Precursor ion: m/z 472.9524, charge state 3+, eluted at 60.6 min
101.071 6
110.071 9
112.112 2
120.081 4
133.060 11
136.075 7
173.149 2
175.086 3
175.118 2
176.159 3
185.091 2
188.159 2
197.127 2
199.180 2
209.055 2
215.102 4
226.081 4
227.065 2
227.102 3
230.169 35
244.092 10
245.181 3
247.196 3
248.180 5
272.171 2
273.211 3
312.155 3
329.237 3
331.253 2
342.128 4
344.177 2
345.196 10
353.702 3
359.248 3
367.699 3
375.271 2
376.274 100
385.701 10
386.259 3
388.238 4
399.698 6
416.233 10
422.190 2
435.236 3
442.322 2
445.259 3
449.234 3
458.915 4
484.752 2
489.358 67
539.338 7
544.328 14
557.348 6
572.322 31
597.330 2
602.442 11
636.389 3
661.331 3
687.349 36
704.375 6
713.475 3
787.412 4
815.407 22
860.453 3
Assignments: 376.274 (y1), 489.358 (y2), 245.181 (y2^2), 602.442 (y3), 345.196 (b1), 416.233 (b2), 572.322 (b4), 687.349 (b5), 815.407 (b6), 359.248 (y1-NH3), 713.475 (y4-NH3), 388.238 (a2), 445.259 (a3), 544.328 (a4), 787.412 (a6), 215.102 (int VD), 244.092 (int DQ), 101.071 (imm(Q)), 230.169 (cleaved tag)
Leading candidate: (tmt)-DAGVDQLIK(tmt) (prob. 99%)
Modifications: a TMT 6/10/11-plex tag on the N-terminus and a TMT 6/10/11-plex tag on K9; Chemical formula: C57[13C]8H111N13[15N]2O19; Precursor error: -2.5 ppm; Backbone bonds with an ion: 7 of 8; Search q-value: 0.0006; Precursor neutral mass: 1415.835 Da; Residues the ladder does not order: G3-V4

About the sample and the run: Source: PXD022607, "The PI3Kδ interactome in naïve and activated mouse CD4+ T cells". The analysed material came from Mus musculus. Recorded for this sample: material: CD4+ T cell blasts; extract: streptavidin affinity purification; mixed: p110δ-AviTag vs control pull-down, unstimulated vs TCR-stimulated. Digestion protease: trypsin. Instrument used: Q Exactive Plus. Fragmentation used: HCD.